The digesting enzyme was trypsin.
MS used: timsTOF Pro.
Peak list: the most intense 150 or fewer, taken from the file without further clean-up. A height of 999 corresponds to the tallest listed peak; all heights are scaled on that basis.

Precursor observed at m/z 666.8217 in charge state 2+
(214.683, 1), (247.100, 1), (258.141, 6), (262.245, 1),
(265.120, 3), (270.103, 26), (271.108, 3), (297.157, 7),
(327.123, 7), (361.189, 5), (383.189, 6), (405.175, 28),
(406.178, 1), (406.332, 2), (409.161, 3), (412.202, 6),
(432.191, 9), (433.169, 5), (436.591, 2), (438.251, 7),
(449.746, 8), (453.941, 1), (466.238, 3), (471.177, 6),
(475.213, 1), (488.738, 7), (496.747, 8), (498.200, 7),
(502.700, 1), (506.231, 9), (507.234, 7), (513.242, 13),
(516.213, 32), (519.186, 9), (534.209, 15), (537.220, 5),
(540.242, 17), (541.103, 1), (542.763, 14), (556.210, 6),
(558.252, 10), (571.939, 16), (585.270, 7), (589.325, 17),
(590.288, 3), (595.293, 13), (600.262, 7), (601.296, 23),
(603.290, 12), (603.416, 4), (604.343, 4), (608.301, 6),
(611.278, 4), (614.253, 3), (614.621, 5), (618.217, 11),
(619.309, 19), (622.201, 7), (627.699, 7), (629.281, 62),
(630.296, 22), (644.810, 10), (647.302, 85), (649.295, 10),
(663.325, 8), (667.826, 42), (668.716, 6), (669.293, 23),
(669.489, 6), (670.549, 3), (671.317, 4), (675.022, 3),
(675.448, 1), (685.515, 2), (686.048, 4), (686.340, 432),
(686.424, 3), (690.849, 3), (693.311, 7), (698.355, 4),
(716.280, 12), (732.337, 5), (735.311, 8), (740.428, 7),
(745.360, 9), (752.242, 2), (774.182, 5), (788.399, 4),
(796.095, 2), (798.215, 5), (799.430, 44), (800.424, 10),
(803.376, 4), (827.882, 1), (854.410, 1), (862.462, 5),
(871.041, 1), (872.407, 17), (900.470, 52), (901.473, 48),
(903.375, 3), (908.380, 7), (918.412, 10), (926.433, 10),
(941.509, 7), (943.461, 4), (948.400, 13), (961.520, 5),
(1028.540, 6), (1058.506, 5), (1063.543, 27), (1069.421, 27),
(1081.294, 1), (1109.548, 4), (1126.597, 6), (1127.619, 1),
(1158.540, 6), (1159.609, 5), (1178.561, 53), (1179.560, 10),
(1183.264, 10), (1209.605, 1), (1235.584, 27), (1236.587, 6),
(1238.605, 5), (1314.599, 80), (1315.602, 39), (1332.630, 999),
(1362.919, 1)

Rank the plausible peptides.
PGDYTIPQANEK, probability 0.99

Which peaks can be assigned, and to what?
686.340 [y6], 799.430 [y7], 900.470 [y8], 1063.543 [y9], 1178.561 [y10], 1235.584 [y11], 270.103 [b3], 433.169 [b4], 534.209 [b5], 647.302 [b6], 872.407 [b8], 943.461 [b9], 258.141 [y2-H2O], 516.213 [b5-H2O], 629.281 [b6-H2O], 854.410 [b8-H2O], 926.433 [b9-NH3], 405.175 [a4], 619.309 [a6], 1332.630 [p], 271.108 [b3 isotope], 406.178 [a4 isotope], 901.473 [y8 isotope], 1179.560 [y10 isotope], 1236.587 [y11 isotope]

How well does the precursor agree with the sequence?
Referenced to the computed m/z of 666.8251, the error is -5.2 ppm.

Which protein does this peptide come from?
Ubiquinol-cytochrome c chaperone domain-containing protein (PDIGIT_LOCUS7556, A0A9W4UEH0), residues 111 to 122.

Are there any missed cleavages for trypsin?
It has none.

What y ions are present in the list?
y6, y7, y8, y9, y10 and y11.